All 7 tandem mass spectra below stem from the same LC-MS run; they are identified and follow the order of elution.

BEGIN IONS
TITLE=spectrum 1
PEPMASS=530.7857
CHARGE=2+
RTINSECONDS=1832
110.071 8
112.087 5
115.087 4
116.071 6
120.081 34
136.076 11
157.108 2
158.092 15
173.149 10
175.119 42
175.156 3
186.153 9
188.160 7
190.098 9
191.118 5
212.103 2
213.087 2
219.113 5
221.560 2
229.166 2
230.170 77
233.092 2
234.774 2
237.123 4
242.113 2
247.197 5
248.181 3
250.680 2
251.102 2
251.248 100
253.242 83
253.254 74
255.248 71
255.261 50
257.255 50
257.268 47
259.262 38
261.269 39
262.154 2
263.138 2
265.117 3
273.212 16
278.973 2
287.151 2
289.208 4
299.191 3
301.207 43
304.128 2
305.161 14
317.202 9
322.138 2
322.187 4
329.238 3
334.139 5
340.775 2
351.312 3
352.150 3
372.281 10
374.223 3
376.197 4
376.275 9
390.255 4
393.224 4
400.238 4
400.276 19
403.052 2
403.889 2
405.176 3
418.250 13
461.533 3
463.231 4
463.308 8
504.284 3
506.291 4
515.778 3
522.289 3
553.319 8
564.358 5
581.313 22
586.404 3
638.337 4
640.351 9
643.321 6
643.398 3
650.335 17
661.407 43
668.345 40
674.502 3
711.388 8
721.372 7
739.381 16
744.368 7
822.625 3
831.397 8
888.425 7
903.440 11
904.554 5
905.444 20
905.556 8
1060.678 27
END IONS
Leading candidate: [+229.1629]-STYSAFR (99%)
Chemical formula: C45[13C]4H74N11[15N]O14
Error: +1.6 ppm
Matched intensity: 30%
Bonds covered: 6 of 6
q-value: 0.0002
Order not fixed by the main ion series: none
Matched peaks: 175.119 is y1+ +R | 322.187 is y2+ +F | 393.224 is y3+ +A | 643.321 is y5+ +YS | 744.368 is y6+ +T | 317.202 is b1+ +[+229.1629]-S | 418.250 is b2+ +T | 581.313 is b3+ +Y | 668.345 is b4+ +S | 739.381 is b5+ +A | 157.108 is y1-H2O+ | 158.092 is y1-NH3+ | 305.161 is y2-NH3+ | 376.197 is y3-NH3+ | 463.231 is y4-NH3+ | 400.238 is b2-H2O+ | 650.335 is b4-H2O+ | 721.372 is b5-H2O+ | 289.208 is a1+ | 390.255 is a2+ | 553.319 is a3+ | 640.351 is a4+ | 711.388 is a5+ | 304.128 is int YSA-H2O | 322.138 is int YSA | 334.139 is int TYS-H2O | 352.150 is int TYS | 112.087 is R-NH3 immonium | 120.081 is F immonium | 136.076 is Y immonium | 230.170 is tag ion

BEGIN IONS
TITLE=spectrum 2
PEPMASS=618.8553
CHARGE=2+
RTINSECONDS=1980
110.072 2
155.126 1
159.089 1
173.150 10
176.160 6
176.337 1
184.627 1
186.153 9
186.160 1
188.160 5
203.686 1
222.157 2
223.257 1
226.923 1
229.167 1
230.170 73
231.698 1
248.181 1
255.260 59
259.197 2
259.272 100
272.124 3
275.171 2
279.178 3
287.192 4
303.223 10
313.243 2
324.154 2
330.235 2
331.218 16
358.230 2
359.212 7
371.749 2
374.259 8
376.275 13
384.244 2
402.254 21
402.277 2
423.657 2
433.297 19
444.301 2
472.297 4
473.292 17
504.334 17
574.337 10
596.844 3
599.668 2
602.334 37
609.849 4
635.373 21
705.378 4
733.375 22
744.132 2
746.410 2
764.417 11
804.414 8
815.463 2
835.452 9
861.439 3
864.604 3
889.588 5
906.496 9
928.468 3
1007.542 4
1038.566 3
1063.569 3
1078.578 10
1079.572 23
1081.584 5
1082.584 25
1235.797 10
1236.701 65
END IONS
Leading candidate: [+229.1629]-TAAEMAGK[+229.1629] (99%)
Chemical formula: C47[13C]8H95N11[15N]2O16S
Error: +0.9 ppm
Matched intensity: 54%
Bonds covered: 7 of 7
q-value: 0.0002
Order not fixed by the main ion series: none
Matched peaks: 376.275 is y1+ +K[+229.1629] | 433.297 is y2+ +G | 504.334 is y3+ +A | 635.373 is y4+ +M | 764.417 is y5+ +E | 835.452 is y6+ +A | 906.496 is y7+ +A | 331.218 is b1+ +[+229.1629]-T | 402.254 is b2+ +A | 473.292 is b3+ +A | 602.334 is b4+ +E | 733.375 is b5+ +M | 804.414 is b6+ +A | 861.439 is b7+ +G | 746.410 is y5-H2O+ | 384.244 is b2-H2O+ | 303.223 is a1+ | 374.259 is a2+ | 574.337 is a4+ | 705.378 is a5+ | 609.849 is prec-H2O++ | 1236.701 is prec+ | 272.124 is int AAE | 230.170 is tag ion

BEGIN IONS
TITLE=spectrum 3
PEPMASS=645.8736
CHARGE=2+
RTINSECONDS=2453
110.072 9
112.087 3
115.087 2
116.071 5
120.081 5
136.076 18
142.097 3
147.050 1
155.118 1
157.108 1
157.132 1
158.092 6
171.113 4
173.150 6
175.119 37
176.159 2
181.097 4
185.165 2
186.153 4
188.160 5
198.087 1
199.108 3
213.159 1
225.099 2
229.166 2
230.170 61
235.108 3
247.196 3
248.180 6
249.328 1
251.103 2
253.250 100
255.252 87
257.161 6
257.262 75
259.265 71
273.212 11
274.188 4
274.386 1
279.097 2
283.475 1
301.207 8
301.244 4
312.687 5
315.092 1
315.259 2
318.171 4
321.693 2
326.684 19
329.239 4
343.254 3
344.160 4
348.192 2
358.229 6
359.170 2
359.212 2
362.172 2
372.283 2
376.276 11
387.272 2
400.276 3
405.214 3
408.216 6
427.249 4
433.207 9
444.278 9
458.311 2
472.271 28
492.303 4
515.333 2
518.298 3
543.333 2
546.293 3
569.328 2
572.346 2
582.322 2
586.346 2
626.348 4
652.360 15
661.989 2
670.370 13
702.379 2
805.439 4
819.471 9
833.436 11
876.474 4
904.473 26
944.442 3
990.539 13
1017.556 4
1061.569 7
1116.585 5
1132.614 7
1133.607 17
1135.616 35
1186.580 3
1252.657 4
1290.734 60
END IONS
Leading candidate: [+229.1629]-AGNPTYALVR (99%)
Chemical formula: C55[13C]4H96N15[15N]O16
Error: +2.5 ppm
Matched intensity: 39%
Bonds covered: 9 of 9
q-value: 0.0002
Order not fixed by the main ion series: none
Matched peaks: 175.119 is y1+ +R | 274.188 is y2+ +V | 387.272 is y3+ +L | 458.311 is y4+ +A | 819.471 is y7+ +PTY | 990.539 is y9+ +GN | 301.207 is b1+ +[+229.1629]-A | 358.229 is b2+ +G | 472.271 is b3+ +N | 569.328 is b4+ +P | 670.370 is b5+ +T | 833.436 is b6+ +Y | 904.473 is b7+ +A | 1017.556 is b8+ +L | 157.108 is y1-H2O+ | 158.092 is y1-NH3+ | 257.161 is y2-NH3+ | 652.360 is b5-H2O+ | 273.212 is a1+ | 444.278 is a3+ | 805.439 is a6+ | 876.474 is a7+ | 1290.734 is prec+ | 344.160 is int PTY-H2O | 348.192 is int YAL | 362.172 is int PTY | 433.207 is int PTYA | 546.293 is int PTYAL | 112.087 is R-NH3 immonium | 136.076 is Y immonium | 230.170 is tag ion

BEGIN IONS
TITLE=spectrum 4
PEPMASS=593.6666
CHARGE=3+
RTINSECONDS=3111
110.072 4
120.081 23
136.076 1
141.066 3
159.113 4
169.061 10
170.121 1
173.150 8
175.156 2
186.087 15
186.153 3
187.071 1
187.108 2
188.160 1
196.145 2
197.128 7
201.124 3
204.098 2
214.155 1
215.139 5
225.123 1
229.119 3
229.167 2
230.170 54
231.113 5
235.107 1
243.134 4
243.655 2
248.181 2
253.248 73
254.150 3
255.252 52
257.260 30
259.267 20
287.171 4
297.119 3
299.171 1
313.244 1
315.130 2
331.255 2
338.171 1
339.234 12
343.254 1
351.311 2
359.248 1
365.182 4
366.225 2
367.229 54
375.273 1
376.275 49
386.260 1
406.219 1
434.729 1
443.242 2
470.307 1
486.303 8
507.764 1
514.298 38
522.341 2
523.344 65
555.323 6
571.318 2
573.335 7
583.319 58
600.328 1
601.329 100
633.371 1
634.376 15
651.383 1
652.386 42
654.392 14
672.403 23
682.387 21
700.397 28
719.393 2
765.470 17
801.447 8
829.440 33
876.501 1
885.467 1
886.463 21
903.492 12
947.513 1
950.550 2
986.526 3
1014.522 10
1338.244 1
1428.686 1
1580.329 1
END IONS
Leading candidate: [+229.1629]-HFSVEGQLEFK[+229.1629] (99%)
Chemical formula: C77[13C]8H129N17[15N]2O22
Error: +0.6 ppm
Matched intensity: 72%
Bonds covered: 10 of 10
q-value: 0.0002
Order not fixed by the main ion series: none
Matched peaks: 376.275 is y1+ +K[+229.1629] | 523.344 is y2+ +F | 652.386 is y3+ +E | 765.470 is y4+ +L | 950.550 is y6+ +GQ | 367.229 is b1+ +[+229.1629]-H | 514.298 is b2+ +F | 601.329 is b3+ +S | 700.397 is b4+ +V | 829.440 is b5+ +E | 886.463 is b6+ +G | 1014.522 is b7+ +Q | 507.764 is b7++ | 359.248 is y1-NH3+ | 634.376 is y3-H2O+ | 876.501 is y5-NH3+ | 583.319 is b3-H2O+ | 682.387 is b4-H2O+ | 406.219 is b5-H2O++ | 434.729 is b6-H2O++ | 339.234 is a1+ | 486.303 is a2+ | 573.335 is a3+ | 672.403 is a4+ | 801.447 is a5+ | 986.526 is a7+ | 159.113 is int SV-CO | 169.061 is int EG-H2O | 186.087 is int GQ | 187.071 is int EG | 187.108 is int SV | 201.124 is int VE-CO | 215.139 is int LE-CO | 225.123 is int LE-H2O | 229.119 is int VE | 235.107 is int FS | 243.134 is int LE | 297.119 is int EGQ-H2O | 299.171 is int GQL | 315.130 is int EGQ | 110.072 is H immonium | 120.081 is F immonium | 230.170 is tag ion

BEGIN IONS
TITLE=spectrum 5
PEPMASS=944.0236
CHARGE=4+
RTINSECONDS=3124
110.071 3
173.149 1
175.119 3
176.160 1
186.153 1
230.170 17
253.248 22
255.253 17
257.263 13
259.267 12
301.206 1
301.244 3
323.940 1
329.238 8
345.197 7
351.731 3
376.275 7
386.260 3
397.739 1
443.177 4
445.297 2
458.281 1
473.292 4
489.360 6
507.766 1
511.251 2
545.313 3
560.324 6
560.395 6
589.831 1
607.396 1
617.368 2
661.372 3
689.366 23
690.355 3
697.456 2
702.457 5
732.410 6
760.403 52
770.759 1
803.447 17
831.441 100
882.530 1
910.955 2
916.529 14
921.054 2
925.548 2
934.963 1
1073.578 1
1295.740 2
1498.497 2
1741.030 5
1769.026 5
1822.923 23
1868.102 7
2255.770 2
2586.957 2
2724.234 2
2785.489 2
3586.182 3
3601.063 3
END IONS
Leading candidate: [+229.1629]-K[+229.1629]DGPK[+229.1629]PGWQSVPTEDPAVQDAANHAIK[+229.1629] (90%)
Chemical formula: C157[13C]16H274N40[15N]4O49
Error: -1.8 ppm
Matched intensity: 18%
Bonds covered: 10 of 26
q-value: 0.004
Order not fixed by the main ion series: K1-D2, G3-K5, P6-S10, P12-D15, P16-A21, A22-N23
Matched peaks: 376.275 is y1+ +K[+229.1629] | 489.360 is y2+ +I | 560.395 is y3+ +A | 697.456 is y4+ +H | 882.530 is y6+ +AN | 732.410 is y12++ | 702.457 is b2+ +[+229.1629]-K[+229.1629]D | 351.731 is b2++ | 607.396 is b5++ +GPK[+229.1629] | 1769.026 is b10+ | 1868.102 is b11+ +V | 770.759 is b15+++ | 397.739 is y5-NH3++ | 589.831 is y9-H2O++ | 925.548 is b11-H2O++ | 1741.030 is a10+ | 110.071 is H immonium | 230.170 is tag ion

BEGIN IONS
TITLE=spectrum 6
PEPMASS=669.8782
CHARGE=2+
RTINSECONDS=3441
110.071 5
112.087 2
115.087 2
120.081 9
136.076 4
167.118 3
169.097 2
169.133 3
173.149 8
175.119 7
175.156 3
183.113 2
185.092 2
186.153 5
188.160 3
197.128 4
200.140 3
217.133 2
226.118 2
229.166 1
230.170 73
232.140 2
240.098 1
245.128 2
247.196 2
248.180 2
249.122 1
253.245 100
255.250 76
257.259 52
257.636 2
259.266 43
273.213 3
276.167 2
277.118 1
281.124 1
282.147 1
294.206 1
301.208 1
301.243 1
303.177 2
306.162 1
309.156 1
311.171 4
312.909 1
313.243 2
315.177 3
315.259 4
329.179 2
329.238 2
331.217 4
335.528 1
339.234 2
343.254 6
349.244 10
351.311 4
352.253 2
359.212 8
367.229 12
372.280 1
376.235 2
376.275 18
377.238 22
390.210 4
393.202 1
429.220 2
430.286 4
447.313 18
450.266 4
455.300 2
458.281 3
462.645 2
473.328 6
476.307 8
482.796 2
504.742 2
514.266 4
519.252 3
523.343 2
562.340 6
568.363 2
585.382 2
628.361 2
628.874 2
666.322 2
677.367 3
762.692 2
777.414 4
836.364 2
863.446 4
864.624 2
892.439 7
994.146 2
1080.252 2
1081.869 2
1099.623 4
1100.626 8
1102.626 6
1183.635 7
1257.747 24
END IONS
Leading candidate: [+229.1629]-FVWDDAK[+229.1629] (99%)
Chemical formula: C58[13C]8H97N11[15N]2O16
Error: +2.5 ppm
Matched intensity: 26%
Bonds covered: 6 of 6
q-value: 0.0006
Order not fixed by the main ion series: none
Matched peaks: 376.275 is y1+ +K[+229.1629] | 447.313 is y2+ +A | 562.340 is y3+ +D | 677.367 is y4+ +D | 863.446 is y5+ +W | 377.238 is b1+ +[+229.1629]-F | 476.307 is b2+ +V | 777.414 is b4+ +WD | 892.439 is b5+ +D | 430.286 is y2-NH3+ | 349.244 is a1+ | 120.081 is F immonium | 230.170 is tag ion

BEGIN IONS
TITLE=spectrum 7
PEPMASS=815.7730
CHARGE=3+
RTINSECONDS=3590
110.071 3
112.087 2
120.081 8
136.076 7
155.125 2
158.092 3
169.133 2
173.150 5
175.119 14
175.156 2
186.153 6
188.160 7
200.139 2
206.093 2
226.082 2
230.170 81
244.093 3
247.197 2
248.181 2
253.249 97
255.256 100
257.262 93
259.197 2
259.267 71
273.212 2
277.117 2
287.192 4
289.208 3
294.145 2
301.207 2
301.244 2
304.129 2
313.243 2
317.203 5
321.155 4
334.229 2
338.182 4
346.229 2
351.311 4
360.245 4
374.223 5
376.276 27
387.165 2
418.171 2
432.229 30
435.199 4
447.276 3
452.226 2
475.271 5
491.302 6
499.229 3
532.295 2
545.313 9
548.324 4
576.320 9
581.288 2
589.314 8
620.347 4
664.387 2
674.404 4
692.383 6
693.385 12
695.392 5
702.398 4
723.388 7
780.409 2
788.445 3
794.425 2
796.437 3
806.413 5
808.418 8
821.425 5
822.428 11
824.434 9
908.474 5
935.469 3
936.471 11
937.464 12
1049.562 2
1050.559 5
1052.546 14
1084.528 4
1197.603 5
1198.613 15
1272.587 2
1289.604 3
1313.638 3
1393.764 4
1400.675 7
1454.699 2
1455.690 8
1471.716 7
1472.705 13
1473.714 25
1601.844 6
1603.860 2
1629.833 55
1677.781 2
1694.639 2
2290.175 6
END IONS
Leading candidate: [+229.1629]-GSTTFTIDC[+45.9877]AK[+229.1629]PVEDK[+229.1629] (90%)
Matched peaks: 376.276 is y1+ +K[+229.1629] | 491.302 is y2+ +D | 620.347 is y3+ +E | 1393.764 is y8+ | 287.192 is b1+ +[+229.1629]-G | 374.223 is b2+ +S | 475.271 is b3+ +T | 576.320 is b4+ +T | 723.388 is b5+ +F | 824.434 is b6+ +T | 1052.546 is b8+ +ID | 1272.587 is b10+ +C[+45.9877]A | 1629.833 is b11+ +K[+229.1629] | 1603.860 is y10-H2O+ | 259.197 is a1+ | 346.229 is a2+ | 447.276 is a3+ | 548.324 is a4+ | 695.392 is a5+ | 796.437 is a6+ | 1601.844 is a11+ | 120.081 is F immonium | 230.170 is tag ion
Apparently also in the isolation window: [+229.1629]-SDLFENLQNYR/2 at m/z 814.42, with 175.119 is y1+ | 338.182 is y2+ | 432.229 is b2+ | 452.226 is y3+ | 545.313 is b3+ | 692.383 is b4+ | 821.425 is b5+ | 935.469 is b6+

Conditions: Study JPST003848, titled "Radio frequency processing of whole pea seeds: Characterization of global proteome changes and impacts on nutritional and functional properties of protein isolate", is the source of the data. The sample derives from Lathyrus oleraceus subsp. oleraceus. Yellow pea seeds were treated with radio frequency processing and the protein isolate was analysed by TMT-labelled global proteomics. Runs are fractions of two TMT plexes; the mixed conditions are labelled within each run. Experimental condition: material: seed protein isolate. Digest: trypsin. Data acquired on Q Exactive.